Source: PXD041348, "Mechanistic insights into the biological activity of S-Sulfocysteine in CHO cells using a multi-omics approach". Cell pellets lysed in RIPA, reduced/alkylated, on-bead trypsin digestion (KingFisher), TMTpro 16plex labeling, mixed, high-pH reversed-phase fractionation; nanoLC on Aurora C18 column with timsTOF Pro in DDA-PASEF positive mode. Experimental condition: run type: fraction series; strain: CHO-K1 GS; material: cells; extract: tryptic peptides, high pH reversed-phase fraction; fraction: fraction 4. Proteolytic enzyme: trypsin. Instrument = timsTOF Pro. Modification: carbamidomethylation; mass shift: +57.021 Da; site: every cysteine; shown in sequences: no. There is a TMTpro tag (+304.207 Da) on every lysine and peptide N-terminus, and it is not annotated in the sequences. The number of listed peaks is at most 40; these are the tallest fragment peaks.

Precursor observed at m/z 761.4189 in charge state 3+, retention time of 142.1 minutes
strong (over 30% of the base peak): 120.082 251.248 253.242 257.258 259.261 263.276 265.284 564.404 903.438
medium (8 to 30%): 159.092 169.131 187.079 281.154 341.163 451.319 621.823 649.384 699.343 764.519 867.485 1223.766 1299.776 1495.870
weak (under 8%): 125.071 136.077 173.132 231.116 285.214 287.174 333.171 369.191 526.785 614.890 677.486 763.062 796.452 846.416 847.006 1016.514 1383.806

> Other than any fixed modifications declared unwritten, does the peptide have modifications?
Modifications to report: none.

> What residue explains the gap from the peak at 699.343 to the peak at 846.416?
The gap is 147.073, which matches phenylalanine (F), residue mass 147.068.

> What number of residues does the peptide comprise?
It contains 16 residues.

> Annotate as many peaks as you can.
| m/z | ion |
|---|---|
| 120.08 | imm. F |
| 451.32 | y_1+ |
| 564.40 | y_2+ |
| 677.49 | y_3+ |
| 699.34 | b_3+ |
| 764.52 | y_4+ |
| 846.42 | b_4+ |
| 903.44 | b_5+ |
| 1016.51 | b_6+ |

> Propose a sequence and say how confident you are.
#1 CFSFGIGEGASTSLIK (confident)
Looks chimeric with: SVSAFAPICNPVLCPWGKK, 4+, precursor 761.68. Ions: b_4+ 649.38, b_5+ 796.45, b_6+ 867.49, y_5+ 1223.77, y_6+ 1383.81